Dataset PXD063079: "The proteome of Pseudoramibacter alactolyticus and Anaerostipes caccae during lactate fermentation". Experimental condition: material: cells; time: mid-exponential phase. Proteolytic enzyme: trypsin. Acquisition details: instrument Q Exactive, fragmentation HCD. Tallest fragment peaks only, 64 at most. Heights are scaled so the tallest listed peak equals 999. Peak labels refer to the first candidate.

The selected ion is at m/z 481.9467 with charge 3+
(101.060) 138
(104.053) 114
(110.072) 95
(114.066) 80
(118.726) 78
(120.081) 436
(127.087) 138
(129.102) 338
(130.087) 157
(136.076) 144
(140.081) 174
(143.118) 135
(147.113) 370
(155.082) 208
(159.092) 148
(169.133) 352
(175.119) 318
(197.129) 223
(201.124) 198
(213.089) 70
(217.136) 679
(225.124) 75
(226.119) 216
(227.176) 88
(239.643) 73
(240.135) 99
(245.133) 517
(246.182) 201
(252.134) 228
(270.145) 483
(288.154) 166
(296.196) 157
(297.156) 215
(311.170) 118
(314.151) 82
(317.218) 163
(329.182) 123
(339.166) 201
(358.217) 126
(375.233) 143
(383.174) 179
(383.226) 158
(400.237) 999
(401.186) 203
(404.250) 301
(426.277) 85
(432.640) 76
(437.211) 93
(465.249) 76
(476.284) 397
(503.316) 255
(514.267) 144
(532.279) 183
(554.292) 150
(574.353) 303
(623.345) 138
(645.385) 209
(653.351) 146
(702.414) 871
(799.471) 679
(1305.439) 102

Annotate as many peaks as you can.
147.113 = y1 +K, 246.182 = y2 +V, 317.218 = y3 +A, 404.250 = y4 +S, 503.316 = y5 +V, 574.353 = y6 +A, 645.385 = y7 +A, 702.414 = y8 +G, 799.471 = y9 +P, 400.237 = y9++, 245.133 = b2 +IM, 358.217 = b3 +L, 532.279 = b5 +SS, 129.102 = y1-H2O, 130.087 = y1-NH3, 514.267 = b5-H2O, 217.136 = a2, 127.087 = int PG-CO, 155.082 = int PG, 201.124 = int LS, 226.119 = int PGA, 270.145 = int LSS-H2O, 288.154 = int LSS, 297.156 = int PGAA, 329.182 = int AAVS, 104.053 = Imm-M

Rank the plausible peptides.
IMLSSLPGAAVSAVK, probability 99%

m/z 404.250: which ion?
m/z 404.250 = y4; the last 4 residues (SAVK), charge 1+.

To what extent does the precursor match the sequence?
Calculated m/z 481.9462 implies an error of +1.1 ppm.

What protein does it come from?
DNA-directed RNA polymerase subunit alpha (rpoA, B0MGW4, Anaerostipes caccae), residues 43 to 57.